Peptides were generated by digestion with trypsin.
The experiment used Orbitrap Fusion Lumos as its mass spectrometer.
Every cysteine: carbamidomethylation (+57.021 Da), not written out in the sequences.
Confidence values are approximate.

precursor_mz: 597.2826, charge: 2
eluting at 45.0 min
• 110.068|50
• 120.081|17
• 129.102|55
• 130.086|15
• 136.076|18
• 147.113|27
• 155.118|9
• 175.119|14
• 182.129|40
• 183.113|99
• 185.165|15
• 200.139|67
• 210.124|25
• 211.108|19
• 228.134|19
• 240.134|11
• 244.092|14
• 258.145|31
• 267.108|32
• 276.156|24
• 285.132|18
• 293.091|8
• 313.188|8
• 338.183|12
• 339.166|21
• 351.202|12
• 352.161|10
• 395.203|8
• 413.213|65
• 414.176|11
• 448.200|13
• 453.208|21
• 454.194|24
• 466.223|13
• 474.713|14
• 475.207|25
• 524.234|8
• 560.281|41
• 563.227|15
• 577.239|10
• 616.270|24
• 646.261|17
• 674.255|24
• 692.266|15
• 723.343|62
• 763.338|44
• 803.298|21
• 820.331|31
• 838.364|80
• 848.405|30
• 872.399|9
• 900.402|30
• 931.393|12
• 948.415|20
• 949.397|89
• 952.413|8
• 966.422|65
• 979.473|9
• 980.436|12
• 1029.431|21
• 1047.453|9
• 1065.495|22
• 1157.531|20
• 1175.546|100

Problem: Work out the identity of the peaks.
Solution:
  147.113 y1
  276.156 y2
  413.213 y3
  560.281 y4
  723.343 y5
  838.364 y6
  966.422 y7
  1065.495 y8
  228.134 b2
  1047.453 b8
  524.234 b8^2+
  129.102 y1-18
  130.086 y1-17
  258.145 y2-18
  395.203 y3-18
  948.415 y7-18
  949.397 y7-17
  474.713 y7-18^2+
  475.207 y7-17^2+
  210.124 b2-18
  211.108 b2-17
  338.183 b3-18
  339.166 b3-17
  453.208 b4-18
  454.194 b4-17
  616.270 b5-18
  763.338 b6-18
  900.402 b7-18
  1029.431 b8-18
  200.139 a2
  244.092 internal QD
  267.108 internal HE
  285.132 internal FH
  414.176 internal FHE
  448.200 internal YFH
  563.227 internal DYFH
  577.239 internal YFHE
  110.068 imm(H)
  120.081 imm(F)
  136.076 imm(Y)

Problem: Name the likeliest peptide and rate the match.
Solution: QVQDYFHEK
Match probability: 99%

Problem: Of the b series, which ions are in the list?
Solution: b2 and b8.